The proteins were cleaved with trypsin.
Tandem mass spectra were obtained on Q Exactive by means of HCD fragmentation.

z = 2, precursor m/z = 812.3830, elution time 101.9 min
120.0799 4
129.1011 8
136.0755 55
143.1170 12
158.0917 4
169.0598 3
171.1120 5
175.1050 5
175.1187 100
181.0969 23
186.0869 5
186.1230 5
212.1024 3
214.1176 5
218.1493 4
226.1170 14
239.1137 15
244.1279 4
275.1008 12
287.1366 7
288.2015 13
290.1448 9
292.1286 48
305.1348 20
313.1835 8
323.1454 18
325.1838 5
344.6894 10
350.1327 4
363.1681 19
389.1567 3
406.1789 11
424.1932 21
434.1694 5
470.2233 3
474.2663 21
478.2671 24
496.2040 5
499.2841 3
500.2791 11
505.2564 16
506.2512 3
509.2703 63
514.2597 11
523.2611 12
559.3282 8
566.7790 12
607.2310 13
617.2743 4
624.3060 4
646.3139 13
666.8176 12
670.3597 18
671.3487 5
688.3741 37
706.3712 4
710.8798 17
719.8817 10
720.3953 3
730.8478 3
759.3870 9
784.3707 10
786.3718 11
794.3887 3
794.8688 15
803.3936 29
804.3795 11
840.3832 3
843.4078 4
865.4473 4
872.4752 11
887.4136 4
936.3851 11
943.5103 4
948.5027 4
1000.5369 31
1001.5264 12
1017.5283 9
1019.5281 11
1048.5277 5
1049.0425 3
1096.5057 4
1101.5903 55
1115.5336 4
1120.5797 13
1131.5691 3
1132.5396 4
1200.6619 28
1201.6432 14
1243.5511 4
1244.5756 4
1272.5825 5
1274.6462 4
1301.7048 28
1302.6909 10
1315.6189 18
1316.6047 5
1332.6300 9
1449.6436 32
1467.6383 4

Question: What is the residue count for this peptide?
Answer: The peptide is 13 residues long.

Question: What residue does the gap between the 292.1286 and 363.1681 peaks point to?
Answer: The match is alanine (A): gap 71.0395, residue mass 71.0371.

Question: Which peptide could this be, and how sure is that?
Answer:
  YQAEDLTDELRDR: 99%

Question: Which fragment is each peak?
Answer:
| m/z | ion |
|---|---|
| 136.0755 | imm. Y |
| 158.0917 | y1-NH3 |
| 175.1187 | y1 |
| 275.1008 | b2-NH3 |
| 290.1448 | y2 |
| 292.1286 | b2 |
| 363.1681 | b3 |
| 509.2703 | y8 2+ |
| 514.2597 | internal-DELR |
| 559.3282 | y4 |
| 566.7790 | y9 2+ |
| 607.2310 | b5 |
| 666.8176 | y11 2+ |
| 670.3597 | y5-H2O |
| 671.3487 | y5-NH3 |
| 688.3741 | y5 |
| 730.8478 | y12 2+ |
| 786.3718 | y6-NH3 |
| 803.3936 | y6 |
| 887.4136 | y7-NH3 |
| 936.3851 | b8 |
| 1017.5283 | y8 |
| 1115.5336 | y9-NH3 |
| 1132.5396 | y9 |
| 1244.5756 | y10-NH3 |
| 1315.6189 | y11-NH3 |
| 1316.6047 | b11-H2O |
| 1332.6300 | y11 |
| 1449.6436 | b12 |
Probable co-eluting peptide: GQHTVTGALLGDGELR [z=2] - b2 186.0869, y2 288.2015, b3 323.1454, b4 424.1932, y4 474.2663, b5 523.2611, b6 624.3060, y6 646.3139, b9 865.4473, y8 872.4752, y9 943.5103, y10 1000.5369, y11 1101.5903, y13 1301.7048